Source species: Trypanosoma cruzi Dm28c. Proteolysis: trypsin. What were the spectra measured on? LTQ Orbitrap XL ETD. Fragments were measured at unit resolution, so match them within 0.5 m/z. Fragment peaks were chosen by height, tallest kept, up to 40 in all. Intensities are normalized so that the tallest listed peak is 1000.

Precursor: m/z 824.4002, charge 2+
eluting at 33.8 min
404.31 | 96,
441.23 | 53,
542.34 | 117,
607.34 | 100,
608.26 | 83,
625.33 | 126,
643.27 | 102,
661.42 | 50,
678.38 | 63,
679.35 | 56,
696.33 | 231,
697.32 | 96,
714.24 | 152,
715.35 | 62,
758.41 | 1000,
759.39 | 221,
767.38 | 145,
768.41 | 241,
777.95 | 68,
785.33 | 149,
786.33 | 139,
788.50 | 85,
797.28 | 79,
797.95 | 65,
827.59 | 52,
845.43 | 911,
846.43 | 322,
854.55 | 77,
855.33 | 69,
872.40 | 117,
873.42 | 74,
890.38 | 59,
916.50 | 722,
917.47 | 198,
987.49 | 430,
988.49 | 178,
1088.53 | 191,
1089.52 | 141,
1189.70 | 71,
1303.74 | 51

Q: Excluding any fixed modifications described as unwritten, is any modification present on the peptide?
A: No.

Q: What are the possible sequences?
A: EGGTNTTAASPSGLAGTR
Conf.: 99%

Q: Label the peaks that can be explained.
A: 758.41 y8 | 845.43 y9 | 916.50 y10 | 987.49 y11 | 846.43 y9+i | 759.39 y8+i | 917.47 y10+i | 1088.53 y12 | 988.49 y11+i | 714.24 b8-H2O | 785.33 b9-H2O | 1089.52 y12+i | 542.34 b6-H2O | 872.40 b10-H2O | 643.27 b7-H2O | 404.31 y4 | 1189.70 y13 | 890.38 b10 | 441.23 b5-H2O | 1303.74 y14

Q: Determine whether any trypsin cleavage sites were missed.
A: There are none.

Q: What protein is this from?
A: Chorein N-terminal domain-containing protein (TCDM_08064, V5BHK6), residues 178 to 195.

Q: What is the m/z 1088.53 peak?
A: The ion at m/z 1088.53 is y12, corresponding to the last 12 residues (TAASPSGLAGTR), charge 1+.

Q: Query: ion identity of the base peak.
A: m/z 758.41 = y8; the last 8 residues (PSGLAGTR), charge 1+.